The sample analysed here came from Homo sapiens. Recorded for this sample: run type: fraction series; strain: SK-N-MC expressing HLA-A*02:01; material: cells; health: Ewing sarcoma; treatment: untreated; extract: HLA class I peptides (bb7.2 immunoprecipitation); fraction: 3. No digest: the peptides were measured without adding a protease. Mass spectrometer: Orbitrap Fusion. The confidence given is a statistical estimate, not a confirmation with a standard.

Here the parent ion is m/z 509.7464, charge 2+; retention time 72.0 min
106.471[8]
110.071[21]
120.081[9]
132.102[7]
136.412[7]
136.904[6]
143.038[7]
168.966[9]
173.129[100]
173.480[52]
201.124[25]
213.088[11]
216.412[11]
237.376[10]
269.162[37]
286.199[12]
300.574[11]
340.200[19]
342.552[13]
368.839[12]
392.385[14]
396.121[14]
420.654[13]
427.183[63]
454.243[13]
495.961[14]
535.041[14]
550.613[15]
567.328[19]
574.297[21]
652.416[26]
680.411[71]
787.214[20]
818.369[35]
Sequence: SLEDSFAHL
Conf.: 99%
Alternative assignments: -
Modified residues: none | Formula: C45H67N11O16 | Matched intensity: 46% | Backbone bonds with an ion: 5 of 8 | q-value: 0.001 | Precursor neutral mass: 1017.478 Da
Fragment assignments:
132.102 y1
269.162 y2
340.200 y3
574.297 y5
818.369 y7
201.124 b2
427.183 b4-H2O
173.129 a2
110.071 immonium H
120.081 immonium F